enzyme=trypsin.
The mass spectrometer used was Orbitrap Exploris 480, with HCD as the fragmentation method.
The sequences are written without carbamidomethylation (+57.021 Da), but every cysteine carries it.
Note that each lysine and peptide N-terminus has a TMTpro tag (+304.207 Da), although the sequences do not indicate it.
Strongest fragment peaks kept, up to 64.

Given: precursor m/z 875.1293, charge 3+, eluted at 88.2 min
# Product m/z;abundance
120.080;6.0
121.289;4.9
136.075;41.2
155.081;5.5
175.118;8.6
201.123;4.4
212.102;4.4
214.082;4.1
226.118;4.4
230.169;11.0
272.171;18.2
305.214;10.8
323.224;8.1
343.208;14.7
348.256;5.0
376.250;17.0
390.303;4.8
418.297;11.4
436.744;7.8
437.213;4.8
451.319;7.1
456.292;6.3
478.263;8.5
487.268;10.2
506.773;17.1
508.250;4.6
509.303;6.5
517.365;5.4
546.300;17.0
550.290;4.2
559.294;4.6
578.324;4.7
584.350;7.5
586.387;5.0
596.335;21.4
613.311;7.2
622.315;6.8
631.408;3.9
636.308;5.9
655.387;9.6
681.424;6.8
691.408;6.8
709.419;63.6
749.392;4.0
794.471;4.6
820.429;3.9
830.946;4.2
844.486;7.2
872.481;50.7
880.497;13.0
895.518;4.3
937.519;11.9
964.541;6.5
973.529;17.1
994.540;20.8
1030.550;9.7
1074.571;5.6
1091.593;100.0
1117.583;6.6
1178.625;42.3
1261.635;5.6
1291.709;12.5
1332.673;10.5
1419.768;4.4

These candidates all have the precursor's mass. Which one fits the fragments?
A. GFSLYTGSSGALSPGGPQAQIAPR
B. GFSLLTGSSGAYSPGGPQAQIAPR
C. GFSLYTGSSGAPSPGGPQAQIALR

Choice A (GFSLYTGSSGALSPGGPQAQIAPR). Matched b and y ions stand at 23 for A, 15 for B and 12 for C.

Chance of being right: 99%
Peaks accounted for: 120.08 [imm. F]; 136.08 [imm. Y]; 155.08 [internal-PG]; 175.12 [y1]; 201.12 [internal-SL]; 212.10 [internal-PGG]; 226.12 [internal-PQ]; 272.17 [y2]; 305.21 [tag ion]; 343.21 [y3]; 437.21 [internal-PGGPQ]; 456.29 [y4]; 508.25 [internal-PGGPQA]; 509.30 [b2]; 546.30 [y11++]; 578.32 [b3-H2O]; 584.35 [y5]; 596.34 [b3]; 655.39 [y6]; 681.42 [a4]; 691.41 [b4-H2O]; 709.42 [b4]; 844.49 [a5]; 872.48 [b5]; 880.50 [y8]; 937.52 [y9]; 973.53 [b6]; 994.54 [y10]; 1030.55 [b7]; 1074.57 [y11-NH3]; 1091.59 [y11]; 1117.58 [b8]; 1178.63 [y12]; 1261.64 [b10]; 1291.71 [y13]; 1332.67 [b11]; 1419.77 [y15]